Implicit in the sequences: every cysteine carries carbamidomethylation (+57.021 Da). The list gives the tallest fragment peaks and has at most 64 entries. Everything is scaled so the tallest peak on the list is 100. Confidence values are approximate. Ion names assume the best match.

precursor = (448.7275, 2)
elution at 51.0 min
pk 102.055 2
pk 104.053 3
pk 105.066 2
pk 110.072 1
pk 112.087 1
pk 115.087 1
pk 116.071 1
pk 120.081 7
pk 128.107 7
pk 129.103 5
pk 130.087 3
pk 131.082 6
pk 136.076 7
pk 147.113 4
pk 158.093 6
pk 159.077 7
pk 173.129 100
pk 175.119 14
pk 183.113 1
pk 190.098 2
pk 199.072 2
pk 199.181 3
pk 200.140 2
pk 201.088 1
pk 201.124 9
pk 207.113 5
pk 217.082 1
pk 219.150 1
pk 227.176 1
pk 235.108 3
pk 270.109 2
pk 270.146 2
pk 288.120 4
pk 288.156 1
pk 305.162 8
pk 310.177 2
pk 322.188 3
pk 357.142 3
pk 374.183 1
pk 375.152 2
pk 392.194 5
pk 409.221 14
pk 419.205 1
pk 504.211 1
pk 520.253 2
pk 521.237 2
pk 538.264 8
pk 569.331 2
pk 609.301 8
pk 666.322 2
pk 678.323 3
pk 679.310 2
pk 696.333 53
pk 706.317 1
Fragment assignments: 175.119 y1; 322.188 y2; 409.221 y3; 538.264 y4; 609.301 y5; 696.333 y6; 201.124 b2; 288.156 b3; 158.093 y1-NH3; 305.162 y2-NH3; 392.194 y3-NH3; 520.253 y4-H2O; 521.237 y4-NH3; 678.323 y6-H2O; 679.310 y6-NH3; 183.113 b2-H2O; 270.146 b3-H2O; 173.129 a2; 131.082 internal SA-CO; 159.077 internal SA; 199.072 internal ES-H2O; 201.088 internal AE; 207.113 internal SF-CO; 217.082 internal ES; 235.108 internal SF; 270.109 internal SAE-H2O; 288.120 internal SAE; 375.152 internal SAES; 102.055 E immonium; 112.087 R-NH3 immonium; 120.081 F immonium
Likeliest peptide: SISAESFR
Confidence: very high, 99%
Could also be: -
Modified residues: none; Formula: C38H61N11O14; Theoretical neutral mass: 895.4399 Da; Error: +0.6 ppm; Explained intensity: 84%; Bonds covered: 6 of 7; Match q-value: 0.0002; Measured neutral mass: 895.440 Da

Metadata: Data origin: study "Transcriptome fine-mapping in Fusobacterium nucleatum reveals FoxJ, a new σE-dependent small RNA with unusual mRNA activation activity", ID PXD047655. Source species: Fusobacterium nucleatum subsp. nucleatum ATCC 23726. The sample: strain: ATCC 23726; material: cells; genome: NZ_CP028109.1. Proteins were proteolysed with trypsin. The measurements used Orbitrap Fusion as the mass spectrometer and HCD for fragmentation.